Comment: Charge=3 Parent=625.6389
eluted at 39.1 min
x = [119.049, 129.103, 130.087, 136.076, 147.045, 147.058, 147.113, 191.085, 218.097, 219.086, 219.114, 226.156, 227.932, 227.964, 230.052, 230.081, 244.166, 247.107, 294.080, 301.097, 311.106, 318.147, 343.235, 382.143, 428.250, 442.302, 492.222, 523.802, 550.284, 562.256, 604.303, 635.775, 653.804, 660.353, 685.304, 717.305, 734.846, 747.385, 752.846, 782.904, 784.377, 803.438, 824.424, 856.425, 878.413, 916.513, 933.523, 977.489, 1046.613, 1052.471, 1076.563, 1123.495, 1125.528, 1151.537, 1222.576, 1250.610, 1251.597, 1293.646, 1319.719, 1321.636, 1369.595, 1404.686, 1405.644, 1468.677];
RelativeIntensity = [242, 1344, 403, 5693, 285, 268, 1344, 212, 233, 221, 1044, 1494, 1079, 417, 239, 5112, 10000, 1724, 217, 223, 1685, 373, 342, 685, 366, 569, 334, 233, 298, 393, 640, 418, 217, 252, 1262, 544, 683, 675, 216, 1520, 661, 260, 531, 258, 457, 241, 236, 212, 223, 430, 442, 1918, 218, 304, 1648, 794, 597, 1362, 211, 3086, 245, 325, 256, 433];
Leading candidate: YM(ox)AC(pam)C(cam)LLYRGDVVPK, high
Chemical formula: C82H131N21O23S3
Precursor mass error: +3.2 ppm
Matched intensity: 54%
Neutral mass: 1873.895 Da
Order not fixed by the main ion series: C5-L6, Y8-D11
Ions assigned:
  129.103 y1-H2O
  130.087 y1-NH3
  136.076 immonium Y
  147.113 y1
  226.156 y2-H2O
  244.166 y2
  247.107 b2-CH4SO
  311.106 b2
  318.147 b3-CH4SO
  343.235 y3
  382.143 b3
  442.302 y4
  492.222 int. YRGD
  523.802 y9 2+
  604.303 precursor-CH4SO 3+
  660.353 y11 2+
  717.305 b11 2+
  747.385 y12 2+
  782.904 y13 2+
  824.424 y14-CH4SO 2+
  856.425 y14 2+
  933.523 y8
  1046.613 y9
  1319.719 y11
  1468.677 b12-CH4SO

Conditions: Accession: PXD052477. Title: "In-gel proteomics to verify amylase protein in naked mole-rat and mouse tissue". Species listed for the study: Mus musculus and Heterocephalus glaber. The sample: extract: in-gel tryptic digest. Protease: trypsin. Which instrument and fragmentation? Orbitrap Exploris 480 and HCD.